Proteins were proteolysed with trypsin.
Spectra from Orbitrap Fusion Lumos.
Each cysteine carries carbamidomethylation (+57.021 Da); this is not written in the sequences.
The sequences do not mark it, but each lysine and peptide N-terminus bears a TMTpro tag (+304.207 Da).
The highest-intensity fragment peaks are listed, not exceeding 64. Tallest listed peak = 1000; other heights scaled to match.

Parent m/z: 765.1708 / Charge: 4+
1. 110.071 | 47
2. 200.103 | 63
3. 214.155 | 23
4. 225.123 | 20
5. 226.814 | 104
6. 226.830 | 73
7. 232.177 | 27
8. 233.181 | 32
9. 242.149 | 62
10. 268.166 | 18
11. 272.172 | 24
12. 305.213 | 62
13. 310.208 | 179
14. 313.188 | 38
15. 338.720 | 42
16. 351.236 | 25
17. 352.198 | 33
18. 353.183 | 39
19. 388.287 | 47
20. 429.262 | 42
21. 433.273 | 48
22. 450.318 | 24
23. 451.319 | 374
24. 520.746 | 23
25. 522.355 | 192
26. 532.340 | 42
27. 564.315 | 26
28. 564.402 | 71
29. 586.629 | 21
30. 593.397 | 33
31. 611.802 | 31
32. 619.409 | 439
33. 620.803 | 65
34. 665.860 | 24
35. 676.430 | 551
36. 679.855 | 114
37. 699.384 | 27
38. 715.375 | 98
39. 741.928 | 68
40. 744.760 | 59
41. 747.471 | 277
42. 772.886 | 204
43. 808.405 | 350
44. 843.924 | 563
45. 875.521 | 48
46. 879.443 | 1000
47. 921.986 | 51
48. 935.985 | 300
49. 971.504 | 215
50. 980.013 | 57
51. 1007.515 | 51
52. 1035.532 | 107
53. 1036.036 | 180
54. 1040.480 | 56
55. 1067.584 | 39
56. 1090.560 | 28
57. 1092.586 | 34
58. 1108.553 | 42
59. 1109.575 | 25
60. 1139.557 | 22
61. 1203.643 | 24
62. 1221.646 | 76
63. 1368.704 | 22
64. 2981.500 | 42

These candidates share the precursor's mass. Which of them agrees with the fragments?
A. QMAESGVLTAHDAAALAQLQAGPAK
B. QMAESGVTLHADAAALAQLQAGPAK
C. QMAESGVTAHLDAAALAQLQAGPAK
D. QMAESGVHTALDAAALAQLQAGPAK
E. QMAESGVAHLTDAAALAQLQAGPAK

(B)
Totals of matched b and y ions: 20 for A, 22 for B, 20 for C, 19 for D and 19 for E.

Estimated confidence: high, 99%
Peaks accounted for: 110.071 = immonium H; 200.103 = internal AQ; 214.155 = internal QL-CO; 242.149 = internal QL; 305.213 = tag ion; 310.208 = y3²⁺; 313.188 = internal LAQ; 338.720 = y4²⁺; 352.198 = internal TLH; 433.273 = b1; 451.319 = y1; 522.355 = y2; 564.315 = b2; 619.409 = y3; 676.430 = y4; 679.855 = b10²⁺; 715.375 = b11²⁺; 747.471 = y5; 772.886 = b12²⁺; 808.405 = b13²⁺; 843.924 = b14²⁺; 875.521 = y6; 879.443 = b15²⁺; 935.985 = b16²⁺; 971.504 = b17²⁺; 1007.515 = b7; 1035.532 = b18²⁺; 1036.036 = b18²⁺+i; 1090.560 = b8-H2O; 1108.553 = b8; 1203.643 = b9-H2O; 1221.646 = b9